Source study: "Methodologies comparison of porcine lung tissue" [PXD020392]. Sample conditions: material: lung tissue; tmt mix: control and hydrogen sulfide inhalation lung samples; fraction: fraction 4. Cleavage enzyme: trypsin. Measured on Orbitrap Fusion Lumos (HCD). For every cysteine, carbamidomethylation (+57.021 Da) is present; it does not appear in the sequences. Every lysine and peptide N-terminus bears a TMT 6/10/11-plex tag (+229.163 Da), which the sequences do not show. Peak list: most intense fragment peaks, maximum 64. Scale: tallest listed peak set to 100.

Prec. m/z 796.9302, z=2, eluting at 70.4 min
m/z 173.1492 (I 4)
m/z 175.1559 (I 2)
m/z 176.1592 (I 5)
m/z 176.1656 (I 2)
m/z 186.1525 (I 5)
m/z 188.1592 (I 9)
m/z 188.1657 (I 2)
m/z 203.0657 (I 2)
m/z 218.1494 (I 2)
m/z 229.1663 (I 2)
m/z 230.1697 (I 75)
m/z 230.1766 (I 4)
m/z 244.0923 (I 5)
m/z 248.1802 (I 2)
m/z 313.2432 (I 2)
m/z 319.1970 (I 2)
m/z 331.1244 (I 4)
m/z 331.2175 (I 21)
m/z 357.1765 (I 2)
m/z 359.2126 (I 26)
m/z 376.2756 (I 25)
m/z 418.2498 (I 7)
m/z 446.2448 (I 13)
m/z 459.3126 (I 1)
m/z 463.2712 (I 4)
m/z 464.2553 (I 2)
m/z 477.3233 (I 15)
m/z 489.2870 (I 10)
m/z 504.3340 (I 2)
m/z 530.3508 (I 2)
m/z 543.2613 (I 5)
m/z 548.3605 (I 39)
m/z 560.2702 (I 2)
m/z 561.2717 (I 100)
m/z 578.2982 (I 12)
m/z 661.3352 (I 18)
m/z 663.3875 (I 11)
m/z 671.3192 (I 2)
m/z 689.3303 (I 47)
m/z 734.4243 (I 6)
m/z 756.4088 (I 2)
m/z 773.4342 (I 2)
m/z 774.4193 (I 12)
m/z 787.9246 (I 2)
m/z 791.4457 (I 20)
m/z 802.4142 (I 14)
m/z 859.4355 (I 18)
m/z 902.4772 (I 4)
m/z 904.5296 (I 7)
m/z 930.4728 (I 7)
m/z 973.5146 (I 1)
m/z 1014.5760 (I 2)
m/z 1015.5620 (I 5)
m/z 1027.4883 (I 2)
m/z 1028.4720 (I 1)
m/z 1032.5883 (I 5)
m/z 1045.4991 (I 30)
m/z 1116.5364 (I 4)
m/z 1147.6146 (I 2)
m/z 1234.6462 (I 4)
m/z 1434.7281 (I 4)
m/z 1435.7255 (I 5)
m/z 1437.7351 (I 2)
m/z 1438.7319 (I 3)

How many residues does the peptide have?
11 residues.

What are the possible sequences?
ESDQLGADATK - almost certain, 99%

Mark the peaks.
203.07 SD internal; 230.17 whole tag; 244.09 DQ internal; 331.12 SDQ internal; 331.22 a1; 357.18 DQL internal; 359.21 b1; 376.28 y1; 418.25 a2; 446.24 b2; 459.31 y2-H2O; 477.32 y2; 530.35 y3-H2O; 543.26 b3-H2O; 548.36 y3; 561.27 b3; 661.34 a4; 663.39 y4; 671.32 b4-H2O; 689.33 b4; 734.42 y5; 773.43 y6-H2O; 774.42 y6-NH3; 787.92 precursor-H2O++; 791.45 y6; 802.41 b5; 859.44 b6; 902.48 a7; 904.53 y7; 930.47 b7; 1014.58 y8-H2O; 1015.56 y8-NH3; 1027.49 b8-H2O; 1028.47 b8-NH3; 1032.59 y8; 1045.50 b8; 1116.54 b9; 1147.61 y9; 1234.65 y10

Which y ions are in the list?
y1, y2, y3, y4, y5, y6, y7, y8, y9 and y10.

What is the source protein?
Protein 4.1 (EPB41L2, A0A8D1ZM33), residues 14 to 24 (other genes whose proteins hold it: 18).